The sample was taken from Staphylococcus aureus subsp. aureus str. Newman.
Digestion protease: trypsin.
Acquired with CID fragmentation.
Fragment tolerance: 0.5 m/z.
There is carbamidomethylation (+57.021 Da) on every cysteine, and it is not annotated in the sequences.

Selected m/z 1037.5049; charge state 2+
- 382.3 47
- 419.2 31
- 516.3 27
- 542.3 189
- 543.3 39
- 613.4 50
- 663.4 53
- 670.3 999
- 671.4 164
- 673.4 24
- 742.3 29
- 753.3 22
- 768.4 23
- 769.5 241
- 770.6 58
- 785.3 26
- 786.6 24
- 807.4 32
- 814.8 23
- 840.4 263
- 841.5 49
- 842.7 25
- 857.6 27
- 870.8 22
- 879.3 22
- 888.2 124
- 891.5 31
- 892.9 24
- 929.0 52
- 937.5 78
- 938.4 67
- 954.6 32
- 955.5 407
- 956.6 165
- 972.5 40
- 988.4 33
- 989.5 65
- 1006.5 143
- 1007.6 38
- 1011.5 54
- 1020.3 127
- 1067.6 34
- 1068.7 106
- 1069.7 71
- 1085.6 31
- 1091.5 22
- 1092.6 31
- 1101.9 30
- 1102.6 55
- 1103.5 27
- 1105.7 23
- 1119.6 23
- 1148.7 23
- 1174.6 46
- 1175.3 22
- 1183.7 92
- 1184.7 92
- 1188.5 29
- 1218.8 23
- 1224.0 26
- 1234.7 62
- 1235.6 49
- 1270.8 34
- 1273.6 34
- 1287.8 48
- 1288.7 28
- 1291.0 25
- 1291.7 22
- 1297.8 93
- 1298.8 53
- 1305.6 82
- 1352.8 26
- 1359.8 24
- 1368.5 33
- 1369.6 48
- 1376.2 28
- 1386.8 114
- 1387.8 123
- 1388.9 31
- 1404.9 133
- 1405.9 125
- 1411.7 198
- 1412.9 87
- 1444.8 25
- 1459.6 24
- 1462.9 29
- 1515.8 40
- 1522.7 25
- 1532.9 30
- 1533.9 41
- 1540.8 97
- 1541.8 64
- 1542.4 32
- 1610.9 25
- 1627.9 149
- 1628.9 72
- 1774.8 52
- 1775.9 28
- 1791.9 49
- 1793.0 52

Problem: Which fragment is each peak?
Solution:
| m/z | ion |
|---|---|
| 382.3 | y4 |
| 542.3 | y5 |
| 613.4 | y6 |
| 670.3 | y7 |
| 769.5 | y8 |
| 840.4 | y9 |
| 955.5 | y10 |
| 1068.7 | y11 |
| 1183.7 | y12 |
| 1297.8 | y13 |
| 1411.7 | y14 |
| 1540.8 | y15 |
| 1627.9 | y16 |
| 888.2 | y17^2 |
| 663.4 | b6 |
| 891.5 | b8 |
| 1006.5 | b9 |
| 1119.6 | b10 |
| 1234.7 | b11 |
| 1305.6 | b12 |
| 1404.9 | b13 |
| 1532.9 | b15 |
| 1791.9 | b17 |
| 1522.7 | y15-H2O |
| 516.3 | b5-H2O |
| 989.5 | b9-NH3 |
| 1102.6 | b10-NH3 |
| 1287.8 | b12-H2O |
| 1386.8 | b13-H2O |
| 1387.8 | b13-NH3 |
| 1444.8 | b14-NH3 |
| 1515.8 | b15-NH3 |
| 419.2 | a4 |
| 543.3 | y5 13C |
| 671.4 | y7 13C |
| 770.6 | y8 13C |
| 841.5 | y9 13C |
| 956.6 | y10 13C |
| 1007.6 | b9 13C |
| 1069.7 | y11 13C |
| 1103.5 | b10-NH3 13C |
| 1235.6 | b11 13C |
| 1298.8 | y13 13C |
| 1388.9 | b13-NH3 13C |
| 1405.9 | b13 13C |
| 1412.9 | y14 13C |
| 1541.8 | y15 13C |
| 1628.9 | y16 13C |
| 1793.0 | b17 13C |

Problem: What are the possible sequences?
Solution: ISVFSENNDIDAVGACVGAK[Label:13C(6)15N(2)], secure, 99%

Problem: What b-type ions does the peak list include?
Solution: b6, b8, b9, b10, b11, b12, b13, b15 and b17.